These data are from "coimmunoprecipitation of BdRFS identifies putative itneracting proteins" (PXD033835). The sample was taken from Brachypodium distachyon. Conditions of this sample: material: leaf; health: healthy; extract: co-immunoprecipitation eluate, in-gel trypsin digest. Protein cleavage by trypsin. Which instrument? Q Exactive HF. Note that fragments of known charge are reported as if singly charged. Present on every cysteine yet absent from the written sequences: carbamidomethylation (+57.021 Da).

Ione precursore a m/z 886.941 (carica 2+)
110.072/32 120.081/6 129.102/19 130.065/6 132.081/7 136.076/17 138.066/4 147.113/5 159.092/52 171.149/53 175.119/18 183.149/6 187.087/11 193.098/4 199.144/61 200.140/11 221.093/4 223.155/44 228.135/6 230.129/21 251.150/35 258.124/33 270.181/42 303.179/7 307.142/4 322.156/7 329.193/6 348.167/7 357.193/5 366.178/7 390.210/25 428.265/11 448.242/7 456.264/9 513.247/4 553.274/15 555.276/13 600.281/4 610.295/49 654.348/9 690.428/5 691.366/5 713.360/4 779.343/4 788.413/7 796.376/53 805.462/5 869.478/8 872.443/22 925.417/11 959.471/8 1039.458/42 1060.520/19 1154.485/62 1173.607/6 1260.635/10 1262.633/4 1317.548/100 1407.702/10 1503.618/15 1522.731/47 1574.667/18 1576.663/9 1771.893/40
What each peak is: y15 = 1522.731, a2 = 223.155, b2 = 251.150, imm H = 110.072, y9 = 872.443, y11 = 1060.520, y1 = 175.119, y13 = 1260.635, y14 = 1407.702, y10 = 959.471, b3-H2O = 348.167, b3 = 366.178, imm F = 120.081, y12 = 1173.607, y3 = 329.193, b4 = 513.247, b5 = 600.281, b6 = 713.360
Peptide matches:
- HIDFSLTSPFGGGQPGR 0.99
Elemental formula: C79H117N23O24
Intensity explained: 24%
Cleavages seen: 9 of 16
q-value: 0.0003
Protein: 30S ribosomal protein S4, chloroplastic (LOC100832267, I1IIB4)
Position in protein: 157-173
Measured neutral mass: 1771.867 Da
Residues the ladder does not order: H1-I2, P9-Q14, P15-G16